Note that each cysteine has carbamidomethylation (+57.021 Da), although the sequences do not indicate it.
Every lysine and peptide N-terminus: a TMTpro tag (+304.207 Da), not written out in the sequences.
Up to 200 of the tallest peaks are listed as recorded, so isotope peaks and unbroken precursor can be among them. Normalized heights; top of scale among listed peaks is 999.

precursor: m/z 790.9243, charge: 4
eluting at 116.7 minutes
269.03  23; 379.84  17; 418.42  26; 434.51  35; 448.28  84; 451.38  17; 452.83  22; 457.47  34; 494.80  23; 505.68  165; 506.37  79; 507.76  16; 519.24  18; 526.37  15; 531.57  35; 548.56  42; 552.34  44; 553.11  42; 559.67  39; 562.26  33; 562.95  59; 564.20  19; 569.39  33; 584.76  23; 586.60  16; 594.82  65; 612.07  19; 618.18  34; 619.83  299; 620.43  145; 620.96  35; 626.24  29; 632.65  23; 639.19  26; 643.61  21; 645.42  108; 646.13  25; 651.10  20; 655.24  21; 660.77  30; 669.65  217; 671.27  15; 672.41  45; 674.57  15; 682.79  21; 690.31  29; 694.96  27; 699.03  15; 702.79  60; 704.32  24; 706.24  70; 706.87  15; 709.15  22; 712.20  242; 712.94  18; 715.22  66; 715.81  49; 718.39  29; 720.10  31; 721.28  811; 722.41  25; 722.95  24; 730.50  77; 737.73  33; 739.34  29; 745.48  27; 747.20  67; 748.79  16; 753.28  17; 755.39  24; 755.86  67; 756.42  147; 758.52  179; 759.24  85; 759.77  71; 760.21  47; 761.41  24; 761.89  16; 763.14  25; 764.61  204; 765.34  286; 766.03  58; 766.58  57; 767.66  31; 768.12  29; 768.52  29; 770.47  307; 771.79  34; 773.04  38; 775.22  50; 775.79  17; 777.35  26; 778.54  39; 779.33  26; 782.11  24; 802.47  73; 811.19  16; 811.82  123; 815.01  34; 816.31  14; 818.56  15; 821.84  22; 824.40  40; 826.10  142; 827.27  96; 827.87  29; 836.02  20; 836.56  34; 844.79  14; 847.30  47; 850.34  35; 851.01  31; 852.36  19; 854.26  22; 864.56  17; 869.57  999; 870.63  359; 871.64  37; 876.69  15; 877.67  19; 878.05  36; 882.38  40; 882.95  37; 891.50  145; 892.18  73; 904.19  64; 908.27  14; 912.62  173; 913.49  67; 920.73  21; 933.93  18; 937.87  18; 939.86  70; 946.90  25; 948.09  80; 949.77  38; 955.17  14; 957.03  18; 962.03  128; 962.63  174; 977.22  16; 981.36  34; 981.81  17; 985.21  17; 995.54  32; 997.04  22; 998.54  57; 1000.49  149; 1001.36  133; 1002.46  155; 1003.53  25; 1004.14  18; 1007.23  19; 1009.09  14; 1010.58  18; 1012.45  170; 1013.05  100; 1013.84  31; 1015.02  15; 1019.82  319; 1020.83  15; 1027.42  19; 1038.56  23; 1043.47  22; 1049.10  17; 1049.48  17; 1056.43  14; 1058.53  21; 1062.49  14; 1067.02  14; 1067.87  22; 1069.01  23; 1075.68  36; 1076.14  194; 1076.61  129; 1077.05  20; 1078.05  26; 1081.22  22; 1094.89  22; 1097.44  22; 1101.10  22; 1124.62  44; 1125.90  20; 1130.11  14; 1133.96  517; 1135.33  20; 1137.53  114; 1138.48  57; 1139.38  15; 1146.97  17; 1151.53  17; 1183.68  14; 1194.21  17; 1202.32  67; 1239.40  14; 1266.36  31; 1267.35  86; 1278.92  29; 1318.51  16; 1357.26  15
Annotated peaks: 418.42 = b1; 448.28 = b5++; 505.68 = b6++; 619.83 = b8++; 645.42 = b3; 669.65 = b9++; 721.28 = b16+++; 756.42 = y20+++; 758.52 = b4; 770.47 = b11++; 811.82 = y14++; 826.10 = b19+++; 869.57 = y8; 870.63 = y8 isotope; 891.50 = b13++; 912.62 = y16++; 948.09 = b14++; 962.03 = y17++; 1000.49 = y9; 1012.45 = b15++; 1019.82 = y18++; 1076.14 = y19++; 1133.96 = y20++; 1137.53 = y10; 1138.48 = y10 isotope
Candidate peptides:
1. LLNLHDLDVSDNQLEHMPSVIQGLR (confidence 99%)
Mods: only the fixed ones
Elemental formula: C131[13C]7H227N37[15N]2O43S
Calculated mass: 3159.6671 Da
Mass error: +0.3 ppm
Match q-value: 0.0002
Protein match: Vasorin (Vasn, Q9CZT5)
Location: 216-240
Protein's organism: Mus musculus
Precursor neutral mass: 3159.668 Da
Order not fixed by the main ion series: L2-N3, S10-D11, N12-Q13, P18-S19, V20-R25

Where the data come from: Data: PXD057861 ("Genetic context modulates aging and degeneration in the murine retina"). The sample is from Mus musculus. Recorded for this sample: material: retina; mixed conditions: nine mouse strains at 4, 12 and 18 months, both sexes, plus pooled carrier channel. Digestion: trypsin. Data were collected with CID fragmentation on Orbitrap Eclipse. Fragment tolerance: 0.5 m/z.